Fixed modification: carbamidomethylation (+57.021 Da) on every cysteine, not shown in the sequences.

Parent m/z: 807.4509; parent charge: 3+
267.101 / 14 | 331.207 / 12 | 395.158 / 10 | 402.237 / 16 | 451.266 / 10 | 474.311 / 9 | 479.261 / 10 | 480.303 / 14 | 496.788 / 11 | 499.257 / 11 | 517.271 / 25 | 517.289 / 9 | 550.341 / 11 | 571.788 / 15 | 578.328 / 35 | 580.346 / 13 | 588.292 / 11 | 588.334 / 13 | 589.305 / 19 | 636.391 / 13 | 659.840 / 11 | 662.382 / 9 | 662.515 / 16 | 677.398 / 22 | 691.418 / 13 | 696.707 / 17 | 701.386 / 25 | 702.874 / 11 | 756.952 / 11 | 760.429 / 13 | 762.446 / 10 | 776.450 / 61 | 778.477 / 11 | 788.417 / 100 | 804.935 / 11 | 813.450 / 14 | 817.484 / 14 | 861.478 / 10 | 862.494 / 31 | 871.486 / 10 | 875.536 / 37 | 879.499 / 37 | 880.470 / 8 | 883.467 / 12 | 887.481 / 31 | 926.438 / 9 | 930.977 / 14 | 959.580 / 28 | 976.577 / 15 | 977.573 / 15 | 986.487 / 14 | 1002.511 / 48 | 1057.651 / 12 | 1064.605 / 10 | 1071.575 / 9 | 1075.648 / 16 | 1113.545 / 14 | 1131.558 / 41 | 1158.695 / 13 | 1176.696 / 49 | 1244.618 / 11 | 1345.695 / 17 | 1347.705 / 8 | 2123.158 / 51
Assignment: IALPPNAVVTVTLEDVSLADAPSK
How sure: confident, 99%
Other contenders: none
Molecular formula: C108H182N26O36 | Calculated mass: 2419.3210 Da | Error: +4.1 ppm | Matched intensity: 52% | Cleavages seen: 14 of 23 | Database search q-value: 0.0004 | Order not shown by the fragments: I1-L3, P4-A7, A21-K24
Assignments: {"402.237": "y4", "517.271": "y5", "588.292": "y6", "701.386": "y7", "788.417": "y8", "887.481": "y9", "1002.511": "y10", "1131.558": "y11", "1244.618": "y12", "1345.695": "y13", "2123.158": "y21", "677.398": "b7", "875.536": "b9", "976.577": "b10", "1075.648": "b11", "1176.696": "b12", "499.257": "y5-H2O", "1113.545": "y11-H2O", "474.311": "b5-H2O", "1057.651": "b11-H2O", "1158.695": "b12-H2O", "479.261": "internal-PPNAV", "578.328": "internal-PPNAVV", "977.573": "b10 isotope"}

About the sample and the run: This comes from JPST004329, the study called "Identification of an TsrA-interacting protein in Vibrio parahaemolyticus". The protease used was trypsin.